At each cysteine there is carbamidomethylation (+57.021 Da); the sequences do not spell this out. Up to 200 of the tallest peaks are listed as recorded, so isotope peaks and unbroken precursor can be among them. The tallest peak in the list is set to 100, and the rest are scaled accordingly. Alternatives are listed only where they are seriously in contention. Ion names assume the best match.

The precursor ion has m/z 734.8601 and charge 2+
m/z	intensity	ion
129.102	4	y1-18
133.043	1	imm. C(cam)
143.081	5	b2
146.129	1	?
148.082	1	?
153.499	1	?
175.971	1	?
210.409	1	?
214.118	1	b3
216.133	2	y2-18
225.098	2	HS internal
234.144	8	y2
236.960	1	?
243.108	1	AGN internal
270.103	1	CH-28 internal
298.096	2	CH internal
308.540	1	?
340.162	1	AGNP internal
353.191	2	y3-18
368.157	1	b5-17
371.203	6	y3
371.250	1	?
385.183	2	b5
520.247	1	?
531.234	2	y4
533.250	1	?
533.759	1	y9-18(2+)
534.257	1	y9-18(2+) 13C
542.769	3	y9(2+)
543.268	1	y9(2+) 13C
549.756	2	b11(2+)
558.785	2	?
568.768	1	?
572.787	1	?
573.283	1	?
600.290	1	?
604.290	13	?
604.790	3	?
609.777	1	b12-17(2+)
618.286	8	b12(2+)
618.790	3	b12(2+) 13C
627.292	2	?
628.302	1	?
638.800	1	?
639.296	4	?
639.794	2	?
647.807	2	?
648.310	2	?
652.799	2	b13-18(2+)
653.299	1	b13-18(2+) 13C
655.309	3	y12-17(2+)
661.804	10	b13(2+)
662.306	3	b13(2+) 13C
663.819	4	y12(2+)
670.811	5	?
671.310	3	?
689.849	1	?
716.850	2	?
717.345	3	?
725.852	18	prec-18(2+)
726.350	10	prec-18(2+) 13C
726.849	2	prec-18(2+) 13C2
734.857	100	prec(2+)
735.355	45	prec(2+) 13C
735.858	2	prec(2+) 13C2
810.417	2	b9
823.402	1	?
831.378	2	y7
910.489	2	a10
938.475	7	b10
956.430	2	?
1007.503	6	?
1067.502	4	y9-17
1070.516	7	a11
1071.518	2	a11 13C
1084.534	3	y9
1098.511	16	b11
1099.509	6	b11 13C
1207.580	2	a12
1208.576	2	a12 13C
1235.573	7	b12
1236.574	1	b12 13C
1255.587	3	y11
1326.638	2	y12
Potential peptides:
1. AAAGNPRATQCHSK, probability 99%
Modified residues: only the fixed ones | Calculated mass: 1467.7001 Da | Bonds covered: 9 of 13 | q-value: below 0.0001 | Source protein: Talin-1 isoform X1 (LOC113499982, A0A7E5W6Y1) | Species: Trichoplusia ni | Observed mass: 1467.706 Da | Stretches of unproven order: G4-N5, P6-R7, A8-T9

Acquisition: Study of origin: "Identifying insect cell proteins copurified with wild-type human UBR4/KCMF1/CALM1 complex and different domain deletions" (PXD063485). Sample organism: Trichoplusia ni. Sample details: strain: High Five cells; material: purified recombinant human UBR4/KCMF1/CALM1 complex with copurified insect proteins; extract: HisTrap affinity and size-exclusion purification. Protease for the digest: trypsin. Precursors were fragmented using HCD; instrument: Orbitrap Exploris 480.